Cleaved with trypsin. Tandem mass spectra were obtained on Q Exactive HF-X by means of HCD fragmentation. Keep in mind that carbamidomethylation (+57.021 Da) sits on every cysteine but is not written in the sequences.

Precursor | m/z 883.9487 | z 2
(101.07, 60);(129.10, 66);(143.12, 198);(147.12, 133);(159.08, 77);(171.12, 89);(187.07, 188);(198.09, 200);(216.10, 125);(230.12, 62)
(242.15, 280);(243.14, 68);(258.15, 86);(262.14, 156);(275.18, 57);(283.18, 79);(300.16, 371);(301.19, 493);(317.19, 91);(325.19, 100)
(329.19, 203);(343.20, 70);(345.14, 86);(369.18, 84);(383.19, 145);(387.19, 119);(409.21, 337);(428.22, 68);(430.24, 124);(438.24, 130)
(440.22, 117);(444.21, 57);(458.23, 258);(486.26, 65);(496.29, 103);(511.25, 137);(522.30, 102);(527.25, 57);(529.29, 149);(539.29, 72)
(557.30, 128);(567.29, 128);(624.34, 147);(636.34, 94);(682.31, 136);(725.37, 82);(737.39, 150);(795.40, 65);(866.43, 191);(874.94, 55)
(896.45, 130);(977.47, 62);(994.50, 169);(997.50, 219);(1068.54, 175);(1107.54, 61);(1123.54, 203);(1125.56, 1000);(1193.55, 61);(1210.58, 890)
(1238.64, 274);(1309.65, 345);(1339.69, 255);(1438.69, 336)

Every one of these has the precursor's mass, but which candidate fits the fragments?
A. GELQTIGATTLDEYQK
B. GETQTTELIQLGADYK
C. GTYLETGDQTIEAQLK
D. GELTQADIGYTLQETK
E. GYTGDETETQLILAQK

Answer: A
Count of matched b and y ions: 15 for A, 2 for B, 2 for C, 4 for D and 3 for E.

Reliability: 0.90
Fragment annotation: 147.12 is y1, 275.18 is y2, 438.24 is y3, 567.29 is y4, 682.31 is y5, 795.40 is y6, 896.45 is y7, 997.50 is y8, 1068.54 is y9, 1125.56 is y10, 1238.64 is y11, 1339.69 is y12, 187.07 is b2, 300.16 is b3, 428.22 is b4, 129.10 is y1-H2O, 258.15 is y2-NH3, 1107.54 is y10-H2O, 725.37 is y13-H2O^2+, 511.25 is b5-H2O, 624.34 is b6-H2O, 159.08 is a2, 230.12 is int GAT, 242.15 is int IGA, 325.19 is int LQT-H2O, 343.20 is int LQT, 101.07 is immonium Q
Probably mixed in: ASGIEVSEQETNIFDK/2 at m/z 883.94, with 216.10 is b3, 262.14 is y2, 329.19 is b4, 409.21 is y3, 458.23 is b5, 522.30 is y4, 557.30 is b6, 636.34 is y5, 737.39 is y6, 866.43 is y7, 994.50 is y8, 1123.54 is y9, 1210.58 is y10, 1309.65 is y11, 1438.69 is y12